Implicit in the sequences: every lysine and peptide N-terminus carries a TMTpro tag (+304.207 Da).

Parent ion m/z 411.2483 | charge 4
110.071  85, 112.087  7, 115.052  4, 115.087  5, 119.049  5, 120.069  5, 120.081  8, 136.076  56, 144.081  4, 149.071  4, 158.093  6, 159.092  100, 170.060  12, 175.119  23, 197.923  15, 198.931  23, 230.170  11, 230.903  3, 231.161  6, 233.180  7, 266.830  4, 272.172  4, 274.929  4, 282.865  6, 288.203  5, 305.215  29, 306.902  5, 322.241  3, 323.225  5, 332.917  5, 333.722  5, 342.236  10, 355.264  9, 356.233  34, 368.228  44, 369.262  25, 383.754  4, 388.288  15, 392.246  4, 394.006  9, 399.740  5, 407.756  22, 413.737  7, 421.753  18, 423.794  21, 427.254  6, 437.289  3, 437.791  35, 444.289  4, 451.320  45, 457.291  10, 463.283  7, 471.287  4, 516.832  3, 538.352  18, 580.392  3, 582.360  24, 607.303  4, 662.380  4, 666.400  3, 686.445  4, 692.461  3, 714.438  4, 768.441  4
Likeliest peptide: RIHMVYSK
Confidence: almost certain, 99%
Competing matches: none
Modified residues: only the fixed ones | Formula: C62[13C]14H126N16[15N]4O17S | Precursor mass error: -2.5 ppm | Backbone bonds with an ion: 6 of 7 | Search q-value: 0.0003 | Measured neutral mass: 1640.964 Da | Order taken from the database: I2-H3
Annotated peaks: 110.071 H immonium | 112.087 R-NH3 immonium | 136.076 Y immonium | 231.161 b1²⁺ | 305.215 intact tag | 356.233 b3²⁺ | 421.753 b4²⁺ | 451.320 y1 | 471.287 b5²⁺ | 538.352 y2

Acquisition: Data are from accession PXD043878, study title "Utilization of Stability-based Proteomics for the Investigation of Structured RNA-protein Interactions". The sample was sourced from Homo sapiens. Experimental condition: strain: LNCaP; material: nuclear lysate. The digest was prepared with trypsin. Tandem mass spectra were obtained on Orbitrap Exploris 480 by means of HCD fragmentation.